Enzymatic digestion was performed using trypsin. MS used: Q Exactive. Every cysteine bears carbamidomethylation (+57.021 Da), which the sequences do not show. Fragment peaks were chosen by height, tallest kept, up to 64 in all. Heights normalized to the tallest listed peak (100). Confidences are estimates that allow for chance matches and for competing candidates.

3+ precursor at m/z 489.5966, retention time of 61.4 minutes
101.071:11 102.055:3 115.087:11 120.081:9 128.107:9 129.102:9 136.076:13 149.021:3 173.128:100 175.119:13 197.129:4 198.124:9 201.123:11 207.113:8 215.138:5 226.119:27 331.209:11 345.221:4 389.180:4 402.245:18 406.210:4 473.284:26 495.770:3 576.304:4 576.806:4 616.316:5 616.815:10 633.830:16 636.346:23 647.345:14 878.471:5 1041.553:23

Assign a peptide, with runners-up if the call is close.
TVPQYK(+114.04)YAAGVR
Est. probability: 99%

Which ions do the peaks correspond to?
Imm-Q (101.071) | Imm-Y (136.076) | a2 (173.128) | y1 (175.119) | int(VP) (197.129) | int(PQ-CO) (198.124) | b2 (201.123) | int(PQ) (226.119) | y3 (331.209) | int(PQY) (389.180) | y4 (402.245) | int(YK(+114.04)) (406.210) | y5 (473.284) | y10^2 (633.830) | y6 (636.346) | y8 (1041.553)

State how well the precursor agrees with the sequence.
That is an error of +0.1 ppm, since the calculated m/z is 489.5965.

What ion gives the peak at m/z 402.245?
What appears at m/z 402.245 is y4, namely the last 4 residues (AGVR), charge 1+.

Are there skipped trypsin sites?
No missed cleavages.

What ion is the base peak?
Assignment for m/z 173.128: a2, i.e. the first 2 residues (TV), charge 1+, minus CO.